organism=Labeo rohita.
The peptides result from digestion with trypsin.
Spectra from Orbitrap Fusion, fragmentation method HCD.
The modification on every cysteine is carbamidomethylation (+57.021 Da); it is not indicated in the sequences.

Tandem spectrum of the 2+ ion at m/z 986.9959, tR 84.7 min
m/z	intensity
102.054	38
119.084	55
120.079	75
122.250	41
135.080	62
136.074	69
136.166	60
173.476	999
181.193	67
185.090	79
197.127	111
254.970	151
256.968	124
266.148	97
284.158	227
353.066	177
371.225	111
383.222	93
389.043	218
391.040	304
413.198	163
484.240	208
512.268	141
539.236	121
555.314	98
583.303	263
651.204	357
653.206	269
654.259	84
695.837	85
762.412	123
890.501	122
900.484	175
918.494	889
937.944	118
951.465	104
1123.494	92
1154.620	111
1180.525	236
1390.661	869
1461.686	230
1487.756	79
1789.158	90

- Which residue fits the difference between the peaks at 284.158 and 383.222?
  With a residue mass of 99.068, valine (V) matches the gap of 99.064.

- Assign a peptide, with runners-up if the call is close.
    VPSVEAPIGGDALLDCGFR, 0.99

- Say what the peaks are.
  102.054 (imm(E)) | 120.079 (imm(F)) | 197.127 (b2+) | 266.148 (b3-H2O+) | 284.158 (b3+) | 383.222 (b4+) | 413.198 (internal-PSVE) | 484.240 (internal-PSVEA) | 512.268 (b5+) | 539.236 (y4+) | 583.303 (b6+) | 654.259 (y5+) | 695.837 (y13++) | 951.465 (y8+) | 1180.525 (y11+) | 1390.661 (y13+) | 1461.686 (y14+)